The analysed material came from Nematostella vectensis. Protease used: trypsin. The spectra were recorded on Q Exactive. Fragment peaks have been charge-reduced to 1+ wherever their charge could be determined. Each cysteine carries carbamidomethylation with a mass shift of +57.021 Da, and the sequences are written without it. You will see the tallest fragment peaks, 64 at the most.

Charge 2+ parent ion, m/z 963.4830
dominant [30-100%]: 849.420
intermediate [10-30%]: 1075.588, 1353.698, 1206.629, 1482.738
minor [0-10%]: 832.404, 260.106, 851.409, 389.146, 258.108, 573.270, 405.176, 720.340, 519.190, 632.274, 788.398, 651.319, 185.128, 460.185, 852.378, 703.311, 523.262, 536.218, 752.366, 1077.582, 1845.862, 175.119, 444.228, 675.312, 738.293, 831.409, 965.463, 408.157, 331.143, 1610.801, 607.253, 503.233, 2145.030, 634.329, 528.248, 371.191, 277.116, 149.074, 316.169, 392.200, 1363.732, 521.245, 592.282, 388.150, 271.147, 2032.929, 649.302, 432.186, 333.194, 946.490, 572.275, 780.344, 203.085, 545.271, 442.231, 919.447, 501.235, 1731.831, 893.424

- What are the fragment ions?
  175.119 = y(1), 185.128 = b(2), 203.085 = AM internal, 258.108 = QE internal, 260.106 = MQ internal, 277.116 = EF internal, 316.169 = b(3), 331.143 = AMQ internal, 389.146 = MQE internal, 392.200 = FML internal, 405.176 = QEF internal, 408.157 = EFM internal, 444.228 = b(4), 460.185 = AMQE internal, 521.245 = EFML internal, 523.262 = y(4), 536.218 = MQEF internal, 545.271 = a(5), 573.270 = b(5), 651.319 = y(6), 703.311 = b(6)-17, 720.340 = b(6), 752.366 = y(7), 831.409 = y(8)-18, 849.420 = y(8), 1075.588 = y(10), 1206.629 = y(11), 1353.698 = y(12), 1482.738 = y(13), 1610.801 = y(14)

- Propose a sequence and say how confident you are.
  - LAMQEFMLLPTGASNFR (confident, 99%)